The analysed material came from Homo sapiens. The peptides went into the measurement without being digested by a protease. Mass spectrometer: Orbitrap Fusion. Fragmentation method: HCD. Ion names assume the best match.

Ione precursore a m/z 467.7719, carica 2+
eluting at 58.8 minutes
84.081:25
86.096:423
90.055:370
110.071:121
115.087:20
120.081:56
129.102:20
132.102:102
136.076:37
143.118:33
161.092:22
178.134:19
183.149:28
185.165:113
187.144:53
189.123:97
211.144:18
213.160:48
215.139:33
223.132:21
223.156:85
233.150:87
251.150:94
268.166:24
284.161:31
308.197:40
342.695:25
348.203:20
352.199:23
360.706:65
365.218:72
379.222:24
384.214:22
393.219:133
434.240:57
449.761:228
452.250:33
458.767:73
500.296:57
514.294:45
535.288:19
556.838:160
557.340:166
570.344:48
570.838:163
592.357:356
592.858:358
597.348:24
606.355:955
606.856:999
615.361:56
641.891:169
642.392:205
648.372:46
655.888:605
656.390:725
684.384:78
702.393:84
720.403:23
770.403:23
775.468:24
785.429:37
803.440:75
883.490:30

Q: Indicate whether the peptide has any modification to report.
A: No, there is none to report.

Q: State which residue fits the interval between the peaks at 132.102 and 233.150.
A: Observed difference: 101.048. Matching residue: threonine (T). Residue mass: 101.048.

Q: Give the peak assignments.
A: y1 +I 132.102, y2 +T 233.150, b2 +HL 251.150, b3 +P 348.203, b4^2 +P 223.132, b6 +LG 615.361, b7 +S 702.393, b8 +T 803.440, y2-H2O 215.139, b6-H2O 597.348, b7-H2O^2 342.695, b8-H2O 785.429, b8-H2O^2 393.219, a2 223.156, precursor-H2O^2 458.767, imm. L/I 86.096, imm. H 110.071

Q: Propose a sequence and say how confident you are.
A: HLPPLGSTI (confidence 0.99)

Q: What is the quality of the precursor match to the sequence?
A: The theoretical value, m/z 467.7715, yields a relative error of +0.9 ppm.

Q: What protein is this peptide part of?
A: Protein strawberry notch homolog 1 (SBNO1, A3KN83), residues 95 to 103.